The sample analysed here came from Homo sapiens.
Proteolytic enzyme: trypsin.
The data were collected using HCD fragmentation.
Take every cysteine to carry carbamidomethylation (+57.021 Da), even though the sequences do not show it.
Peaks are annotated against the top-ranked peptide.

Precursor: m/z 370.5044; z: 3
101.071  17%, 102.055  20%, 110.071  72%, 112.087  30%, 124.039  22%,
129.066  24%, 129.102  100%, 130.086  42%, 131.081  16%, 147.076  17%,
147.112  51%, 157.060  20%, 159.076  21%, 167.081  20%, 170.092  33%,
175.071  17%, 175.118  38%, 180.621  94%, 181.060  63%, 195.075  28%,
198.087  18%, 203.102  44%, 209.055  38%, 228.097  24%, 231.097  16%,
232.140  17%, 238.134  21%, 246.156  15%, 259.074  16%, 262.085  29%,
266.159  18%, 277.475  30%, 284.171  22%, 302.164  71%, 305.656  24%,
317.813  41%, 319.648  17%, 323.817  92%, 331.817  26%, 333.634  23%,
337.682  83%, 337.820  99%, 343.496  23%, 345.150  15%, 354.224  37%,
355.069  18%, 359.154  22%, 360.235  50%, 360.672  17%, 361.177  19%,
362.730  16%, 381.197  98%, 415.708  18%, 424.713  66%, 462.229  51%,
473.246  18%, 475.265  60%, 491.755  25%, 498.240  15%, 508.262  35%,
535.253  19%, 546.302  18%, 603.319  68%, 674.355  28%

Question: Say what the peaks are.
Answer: 147.112 [y1]; 360.235 [y3]; 180.621 [y3^2+]; 475.265 [y4]; 238.134 [y4^2+]; 546.302 [y5]; 603.319 [y6]; 302.164 [y6^2+]; 674.355 [y7]; 337.682 [y7^2+]; 381.197 [y8^2+]; 424.713 [y9^2+]; 262.085 [b2]; 129.102 [y1-18]; 130.086 [y1-17]; 415.708 [y9-18^2+]; 198.087 [b2-64]; 112.087 [imm R-17]

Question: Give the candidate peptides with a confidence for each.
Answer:
- NM[Oxidation]SSAGADGRK [99%]

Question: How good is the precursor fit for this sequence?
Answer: The m/z calculates to 370.5050, so the error is -1.6 ppm.

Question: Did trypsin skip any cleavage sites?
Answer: Missed after R10; count 1.

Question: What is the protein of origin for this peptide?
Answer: Plakophilin-2 (PKP2, Q99959), residues 564 to 574.